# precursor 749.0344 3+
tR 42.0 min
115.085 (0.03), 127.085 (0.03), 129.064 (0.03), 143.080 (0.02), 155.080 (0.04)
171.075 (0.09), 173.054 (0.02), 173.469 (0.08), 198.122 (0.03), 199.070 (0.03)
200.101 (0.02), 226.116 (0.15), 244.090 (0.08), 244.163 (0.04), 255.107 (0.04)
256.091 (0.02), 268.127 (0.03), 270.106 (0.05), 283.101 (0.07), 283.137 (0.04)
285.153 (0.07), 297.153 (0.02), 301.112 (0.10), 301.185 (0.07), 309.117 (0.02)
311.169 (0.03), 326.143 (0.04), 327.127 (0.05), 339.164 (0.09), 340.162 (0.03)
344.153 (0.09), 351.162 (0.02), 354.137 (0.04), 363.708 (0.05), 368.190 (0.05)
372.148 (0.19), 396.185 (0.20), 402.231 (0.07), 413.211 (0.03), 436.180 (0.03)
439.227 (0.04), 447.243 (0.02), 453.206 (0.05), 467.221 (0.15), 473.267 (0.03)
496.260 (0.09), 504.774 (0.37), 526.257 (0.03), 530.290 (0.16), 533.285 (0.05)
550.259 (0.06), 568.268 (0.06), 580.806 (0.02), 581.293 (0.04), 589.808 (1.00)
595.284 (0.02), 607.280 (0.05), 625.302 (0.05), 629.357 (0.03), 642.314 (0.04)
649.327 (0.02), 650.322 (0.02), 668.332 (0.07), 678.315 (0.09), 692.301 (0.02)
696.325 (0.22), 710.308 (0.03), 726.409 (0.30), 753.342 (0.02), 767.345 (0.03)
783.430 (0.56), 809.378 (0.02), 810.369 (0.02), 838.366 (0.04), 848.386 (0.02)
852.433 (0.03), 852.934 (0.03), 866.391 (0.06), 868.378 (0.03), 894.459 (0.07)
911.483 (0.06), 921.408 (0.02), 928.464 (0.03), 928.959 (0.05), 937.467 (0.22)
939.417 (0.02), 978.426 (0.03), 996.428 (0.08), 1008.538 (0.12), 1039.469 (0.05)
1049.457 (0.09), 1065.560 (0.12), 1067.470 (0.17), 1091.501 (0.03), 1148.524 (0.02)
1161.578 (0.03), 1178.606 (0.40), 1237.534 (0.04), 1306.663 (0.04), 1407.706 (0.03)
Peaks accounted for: {"y2 +PK": 244.16, "y3 +G": 301.19, "y4 +T": 402.23, "y5 +A": 473.27, "y6 +G": 530.29, "y7 +V": 629.36, "y8 +P": 726.41, "y8 2+": 363.71, "y9 +G": 783.43, "y10 +Q": 911.48, "y11 +P": 1008.54, "y11 2+": 504.77, "y12 +G": 1065.56, "y12 2+": 533.29, "y13 +P(ox)": 1178.61, "y13 2+": 589.81, "y15 +GA": 1306.66, "y16 +T": 1407.71, "y20 2+": 852.43, "y22 2+ +P(ox)G": 937.47, "b2 +GD": 173.05, "b3 +A": 244.09, "b4 +G": 301.11, "b5 +A": 372.15, "b9": 710.31, "b11 +GA": 838.37, "b12 +T": 939.42, "b13 +G": 996.43, "b14 +A": 1067.47, "b16 +P(ox)G": 1237.53, "y10-NH3": 894.46, "y10-H2O 2+": 447.24, "y11-NH3 2+": 496.26, "y13-NH3": 1161.58, "y13-H2O 2+": 580.81, "y13-NH3 2+": 581.29, "y22-H2O 2+": 928.46, "y22-NH3 2+": 928.96, "b4-H2O": 283.10, "b5-H2O": 354.14, "b9-H2O": 692.30, "b13-H2O": 978.43, "b14-H2O": 1049.46, "a5": 344.15, "a11": 810.37, "a14": 1039.47, "internal-GP-CO": 127.09, "internal-AG": 129.06, "internal-P(ox)G-CO": 143.08, "internal-GP": 155.08, "internal-P(ox)G": 171.08, "internal-PQ-CO": 198.12, "internal-AGA": 200.10, "internal-PQ": 226.12, "internal-P(ox)GP": 268.13, "internal-GPQ": 283.14, "internal-PAGA": 297.15, "internal-GPVG": 311.17, "internal-AP(ox)GP": 339.16, "internal-P(ox)GPQ": 396.19, "internal-P(ox)GPQG": 453.21, "internal-P(ox)GPAGA": 467.22, "internal-P(ox)GPQGP": 550.26, "y20 2+ M+1": 852.93}
Leading candidate: GDAGAP(ox)GPAGATGAP(ox)GPQGPVGATGPK
Conf.: moderate
Alternatives: none found
Precursor neutral mass: 2244.081 Da

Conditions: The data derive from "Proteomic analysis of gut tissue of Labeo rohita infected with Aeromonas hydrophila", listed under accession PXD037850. Organism(s): Labeo rohita. Conditions of this sample: material: intestine tissue; treatment: vehicle (PBS injection); time: 48 hours post infection. Protein cleavage by trypsin. The fragmentation method was HCD, and the measurements were made on Orbitrap Fusion.